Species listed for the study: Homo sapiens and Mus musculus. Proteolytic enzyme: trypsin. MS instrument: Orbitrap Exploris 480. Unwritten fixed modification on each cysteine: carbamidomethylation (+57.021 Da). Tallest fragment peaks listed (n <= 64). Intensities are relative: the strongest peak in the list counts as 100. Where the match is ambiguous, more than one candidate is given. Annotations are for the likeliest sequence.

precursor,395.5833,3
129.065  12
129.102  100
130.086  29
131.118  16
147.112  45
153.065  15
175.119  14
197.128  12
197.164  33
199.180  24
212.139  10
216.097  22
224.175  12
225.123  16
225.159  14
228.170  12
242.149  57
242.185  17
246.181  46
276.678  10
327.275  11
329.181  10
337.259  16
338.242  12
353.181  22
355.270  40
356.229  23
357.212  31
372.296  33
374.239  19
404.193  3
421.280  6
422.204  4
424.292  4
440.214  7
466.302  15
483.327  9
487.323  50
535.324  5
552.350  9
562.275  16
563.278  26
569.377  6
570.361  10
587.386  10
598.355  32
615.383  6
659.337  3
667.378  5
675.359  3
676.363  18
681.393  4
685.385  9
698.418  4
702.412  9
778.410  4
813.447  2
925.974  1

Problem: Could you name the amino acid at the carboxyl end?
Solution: Lysine (K).

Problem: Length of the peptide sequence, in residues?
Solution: Residue count: 10.

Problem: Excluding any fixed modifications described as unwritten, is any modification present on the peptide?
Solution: Modifications to report: none.

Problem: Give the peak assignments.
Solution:
mz,ion
147.112,y1
246.181,y2
374.239,y3
487.323,y4
615.383,y5
702.412,y6
242.185,b2
355.270,b3
483.327,b4
570.361,b5
698.418,b6
129.102,y1-H2O
130.086,y1-NH3
228.170,y2-H2O
356.229,y3-H2O
357.212,y3-NH3
598.355,y5-NH3
685.385,y6-NH3
813.447,y7-NH3
224.175,b2-H2O
225.159,b2-NH3
337.259,b3-H2O
338.242,b3-NH3
466.302,b4-NH3
552.350,b5-H2O
276.678,b5-H2O++
681.393,b6-NH3
327.275,a3
216.097,int QS
242.149,int LQ
329.181,int LQS

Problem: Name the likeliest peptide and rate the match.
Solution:
* KLLQSQLQVK 99%

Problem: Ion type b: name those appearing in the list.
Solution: b2, b3, b4, b5 and b6.

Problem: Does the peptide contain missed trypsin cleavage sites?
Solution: Yes, 1: after K1.